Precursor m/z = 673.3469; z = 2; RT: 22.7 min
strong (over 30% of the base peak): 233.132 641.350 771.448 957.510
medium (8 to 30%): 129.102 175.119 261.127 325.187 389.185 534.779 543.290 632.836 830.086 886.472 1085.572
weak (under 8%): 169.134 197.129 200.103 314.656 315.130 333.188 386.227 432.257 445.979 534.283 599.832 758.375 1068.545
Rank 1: M[+15.9949]LQADPNKVSAR
Assignment confidence: 99%
PTMs: oxidation on M1
Calculated mass: 1344.6820 Da
Precursor mass error: -2.0 ppm
Matched intensity: 87%
Backbone bonds with an ion: 8 of 11
Protein match: RNA-splicing ligase RtcB homolog (RTCB, Q9Y3I0)
Organism: Homo sapiens
Observed mass: 1344.679 Da
Order not shown by the fragments: P6-K8, S10-A11
Interpreted peaks: 771.448 -> y7 | 233.132 -> a2 | 957.510 -> y9 | 641.350 -> precursor-CH4SO 2+ | 1085.572 -> y10 | 886.472 -> y8 | 543.290 -> y10 2+ | 389.185 -> b3 | 534.779 -> y10-NH3 2+ | 261.127 -> b2 | 175.119 -> y1 | 325.187 -> b3-CH4SO | 333.188 -> y3 | 599.832 -> y11 2+ | 386.227 -> y7 2+ | 534.283 -> y10-H2O 2+ | 1068.545 -> y10-NH3 | 197.129 -> b2-CH4SO | 200.103 -> QA internal | 432.257 -> y4 | 315.130 -> QAD internal

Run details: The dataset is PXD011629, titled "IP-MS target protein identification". The sample: material: SDS-PAGE gel band of immunoprecipitate; treatment: immunoprecipitation with monoclonal antibody; extract: antibody pull-down, in-gel digest. Digestion enzyme: trypsin. Fragmented using HCD.